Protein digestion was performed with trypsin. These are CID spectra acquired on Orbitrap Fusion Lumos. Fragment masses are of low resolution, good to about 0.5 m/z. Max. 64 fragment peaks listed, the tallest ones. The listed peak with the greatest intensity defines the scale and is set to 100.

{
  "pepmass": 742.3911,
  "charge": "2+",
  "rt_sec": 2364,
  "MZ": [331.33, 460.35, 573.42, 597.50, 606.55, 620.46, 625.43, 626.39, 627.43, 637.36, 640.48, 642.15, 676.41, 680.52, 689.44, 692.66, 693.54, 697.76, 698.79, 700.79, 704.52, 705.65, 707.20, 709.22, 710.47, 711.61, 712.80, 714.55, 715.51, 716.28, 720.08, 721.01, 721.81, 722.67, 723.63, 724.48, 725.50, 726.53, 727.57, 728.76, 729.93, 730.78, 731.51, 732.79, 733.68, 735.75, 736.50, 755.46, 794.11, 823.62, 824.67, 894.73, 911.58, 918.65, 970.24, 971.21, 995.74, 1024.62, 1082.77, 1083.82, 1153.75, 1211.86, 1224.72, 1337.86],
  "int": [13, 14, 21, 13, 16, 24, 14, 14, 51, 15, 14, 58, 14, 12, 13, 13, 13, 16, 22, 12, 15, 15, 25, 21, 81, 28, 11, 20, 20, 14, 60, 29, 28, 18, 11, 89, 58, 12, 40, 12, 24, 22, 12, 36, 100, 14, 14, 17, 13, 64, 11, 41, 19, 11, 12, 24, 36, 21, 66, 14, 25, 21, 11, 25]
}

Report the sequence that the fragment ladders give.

From precursor m/z 742.3911 and charge 2+, the neutral mass comes to 1482.768 Da.

Start at 19.018 (water plus a proton) and follow the y series from the C-terminus:
y(n) 331.33: +312.31 = tentatively R + R
y(n) 460.35: +129.02 = E
y(n) 710.47: +250.12 = a gap that fits C + F, or C + M(+15.99), or H + L/I, or S + Y (order open)
y(n) 823.62: +113.15 = L/I
y(n) 894.73: +71.11 = A
y(n) 995.74: +101.01 = T
y(n) 1082.77: +87.03 = S
y(n) 1211.86: +129.09 = E
Whole peptide (MH+) minus the last y ion: 271.91 = a stretch that the mass alone does not identify

b ions in order from the N-terminus, measured from a proton (1.007):
b(n) 911.58: +910.57 = a stretch that the mass alone does not identify
b(n) 1024.62: +113.04 = L/I
b(n) 1153.75: +129.13 = E
b(n) 1224.72: +70.97 = A
b(n) 1337.86: +113.14 = L/I
What is left from the last b ion to MH+ less water: 127.90 = K/Q

b 911.58 plus y 710.47 differs from the neutral mass plus two protons by 137.27 = H

These steps get as far as [271.91 Da]ESTALHLEAL(K/Q), leaving the gaps open. I and L are not distinguished.

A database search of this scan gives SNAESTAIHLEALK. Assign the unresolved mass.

271.91 Da is SNA, whose residues add up to 272.112.
The whole peptide comes to 1482.768 Da, against 1482.768 measured.

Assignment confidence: firm, 99%
Assignments: y3 331.33, y4 460.35, y6 710.47, y7 823.62, y8 894.73, y9 995.74, y10 1082.77, y11 1211.86, y11 2+ 606.55, y12 2+ 642.15, b9 911.58, b10 1024.62, b11 1153.75, b12 1224.72, b13 1337.86, y5 or b6-NH3 573.42, precursor-H2O 2+ 733.68, y6 isotope 711.61, y7 isotope 824.67, y10 isotope 1083.82